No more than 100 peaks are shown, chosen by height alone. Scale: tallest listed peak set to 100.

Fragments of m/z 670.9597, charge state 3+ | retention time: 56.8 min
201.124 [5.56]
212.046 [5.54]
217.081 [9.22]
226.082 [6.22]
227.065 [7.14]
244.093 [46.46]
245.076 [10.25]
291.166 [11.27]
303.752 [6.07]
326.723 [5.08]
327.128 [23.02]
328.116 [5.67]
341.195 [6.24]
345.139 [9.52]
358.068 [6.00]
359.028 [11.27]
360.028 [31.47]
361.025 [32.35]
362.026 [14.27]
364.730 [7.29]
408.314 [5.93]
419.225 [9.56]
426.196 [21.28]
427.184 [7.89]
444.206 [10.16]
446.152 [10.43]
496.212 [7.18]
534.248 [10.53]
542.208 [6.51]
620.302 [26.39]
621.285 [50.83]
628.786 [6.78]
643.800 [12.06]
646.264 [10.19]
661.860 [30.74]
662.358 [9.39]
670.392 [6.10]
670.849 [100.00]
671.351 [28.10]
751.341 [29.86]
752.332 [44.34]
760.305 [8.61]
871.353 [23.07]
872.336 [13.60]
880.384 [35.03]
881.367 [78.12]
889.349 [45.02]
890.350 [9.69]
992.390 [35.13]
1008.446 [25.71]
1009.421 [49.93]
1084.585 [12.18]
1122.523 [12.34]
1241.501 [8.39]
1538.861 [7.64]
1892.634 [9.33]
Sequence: DQTVSDNELQEMSN(deam)QGSK, 0.95
Chemical formula: C78H127N23O37S | Share of listed intensity explained: 54% | Bonds covered: 13 of 17 | Source protein: Clusterin (CLU, P10909) | Position in protein: 23-40 | Precursor neutral mass: 2009.857 Da | Stretches of unproven order: D1-Q2, S5-D6, G16-K18
Annotated peaks: 201.12 is int(TV) | 226.08 is b2-H2O | 227.07 is b2-NH3 | 244.09 is b2 | 291.17 is y3 | 327.13 is b3-H2O | 328.12 is b3-NH3 | 345.14 is b3 | 419.23 is y4 | 426.20 is b4-H2O | 427.18 is b4-NH3 | 444.21 is b4 | 446.15 is int(SDNE) | 496.21 is y9-H2O++ | 534.25 is y5 | 621.29 is y6 | 646.26 is b6 | 752.33 is y7 | 760.31 is b7 | 871.35 is b8-H2O | 872.34 is b8-NH3 | 881.37 is y8 | 889.35 is b8 | 890.35 is b8 isotope | 992.39 is y9-NH3 | 1009.42 is y9 | 1122.52 is y10 | 1241.50 is b11-H2O

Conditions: The origin of the sample is Homo sapiens. Microvesicles isolated from pooled cerebrospinal fluid; proteins separated by SDS-PAGE, gel lanes cut into bands and digested; LC-MS/MS on Q Exactive instruments. Peptide fragmentation: HCD.